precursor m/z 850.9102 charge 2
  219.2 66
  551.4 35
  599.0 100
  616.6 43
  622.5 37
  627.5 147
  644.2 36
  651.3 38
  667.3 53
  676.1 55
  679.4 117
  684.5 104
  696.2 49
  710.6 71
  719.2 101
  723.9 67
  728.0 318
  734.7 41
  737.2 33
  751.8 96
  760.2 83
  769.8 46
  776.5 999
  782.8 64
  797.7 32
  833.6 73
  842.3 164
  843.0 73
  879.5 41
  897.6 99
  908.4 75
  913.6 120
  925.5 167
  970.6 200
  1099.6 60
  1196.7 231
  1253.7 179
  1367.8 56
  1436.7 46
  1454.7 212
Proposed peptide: FVSNGPEGHPGANYVR (99%)
Formula: C75H109N23O23; Explained intensity: 73%; Backbone bonds with an ion: 11 of 15; Measured neutral mass: 1699.806 Da; Order not fixed by the main ion series: F1-V2, N13-R16
Explained peaks:
  219.2 66 "a_2"
  551.4 35 "y_4"
  599.0 100 "y_11++"
  616.6 43 "unassigned"
  622.5 37 "y_5"
  627.5 147 "y_12++"
  644.2 36 "unassigned"
  651.3 38 "unassigned"
  667.3 53 "unassigned"
  676.1 55 "unassigned"
  679.4 117 "y_6"
  684.5 104 "y_13++"
  696.2 49 "unassigned"
  710.6 71 "unassigned"
  719.2 101 "unassigned"
  723.9 67 "unassigned"
  728.0 318 "y_14++"
  734.7 41 "unassigned"
  737.2 33 "unassigned"
  751.8 96 "unassigned"
  760.2 83 "unassigned"
  769.8 46 "unassigned"
  776.5 999 "y_7"
  782.8 64 "unassigned"
  797.7 32 "unassigned"
  833.6 73 "unassigned"
  842.3 164 "unassigned"
  843.0 73 "unassigned"
  879.5 41 "unassigned"
  897.6 99 "a_9"
  908.4 75 "b_9-NH3"
  913.6 120 "y_8"
  925.5 167 "b_9"
  970.6 200 "y_9"
  1099.6 60 "y_10"
  1196.7 231 "y_11"
  1253.7 179 "y_12"
  1367.8 56 "y_13"
  1436.7 46 "y_14-H2O"
  1454.7 212 "y_14"

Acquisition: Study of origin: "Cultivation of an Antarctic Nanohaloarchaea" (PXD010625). Recorded for this sample: run type: fraction series; organism: Candidatus Nanohaloarchaeum antarcticus with Halorubrum lacusprofundi (enrichment co-culture); material: cells (whole cell protein extract); extract: SDS-PAGE gel slice, in-gel trypsin digest; fraction: gel slice 175-315 kDa. The digestion used trypsin. Note that the instrument was Orbitrap Fusion Lumos. The fragment scans are low resolution (about ±0.5 m/z).